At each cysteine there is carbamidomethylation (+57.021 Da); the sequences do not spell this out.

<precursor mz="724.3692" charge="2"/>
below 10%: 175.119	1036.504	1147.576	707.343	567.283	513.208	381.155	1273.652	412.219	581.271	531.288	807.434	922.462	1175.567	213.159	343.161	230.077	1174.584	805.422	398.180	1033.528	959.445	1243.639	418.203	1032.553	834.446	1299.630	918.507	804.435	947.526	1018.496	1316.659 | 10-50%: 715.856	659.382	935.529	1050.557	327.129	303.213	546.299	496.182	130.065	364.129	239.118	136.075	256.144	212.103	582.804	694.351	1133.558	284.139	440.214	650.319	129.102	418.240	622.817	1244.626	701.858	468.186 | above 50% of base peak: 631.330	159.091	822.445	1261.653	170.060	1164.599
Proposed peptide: WPNDLYLQDRK
Reliability: very high
Next best: none in contention
Chemical formula: C66H98N18O19 | Share of listed intensity explained: 75% | Bonds covered: 9 of 10 | From protein: Bifunctional ligase/repressor BirA (birA, P06709) | Position in protein: 173-183 | Observed mass: 1446.724 Da | Order taken from the database: R10-K11
Assignments: 303.213 (y2), 418.240 (y3), 546.299 (y4), 659.382 (y5), 822.445 (y6), 935.529 (y7), 1050.557 (y8), 1164.599 (y9), 582.804 (y9++), 1261.653 (y10), 631.330 (y10++), 284.139 (b2), 398.180 (b3), 513.208 (b4), 129.102 (y1-H2O), 804.435 (y6-H2O), 805.422 (y6-NH3), 918.507 (y7-NH3), 1032.553 (y8-H2O), 1033.528 (y8-NH3), 1147.576 (y9-NH3), 1243.639 (y10-H2O), 1244.626 (y10-NH3), 622.817 (y10-NH3++), 381.155 (b3-NH3), 496.182 (b4-NH3), 256.144 (a2), 715.856 (p-NH3++), 212.103 (int(PN)), 230.077 (int(ND)), 327.129 (int(PND)), 343.161 (int(NDL)), 440.214 (int(PNDL)), 136.075 (imm Y), 159.091 (imm W)

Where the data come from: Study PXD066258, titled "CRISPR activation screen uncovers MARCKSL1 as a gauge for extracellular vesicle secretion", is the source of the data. Sample source (organism): Homo sapiens. Digestion enzyme: trypsin. Peptide fragmentation: HCD.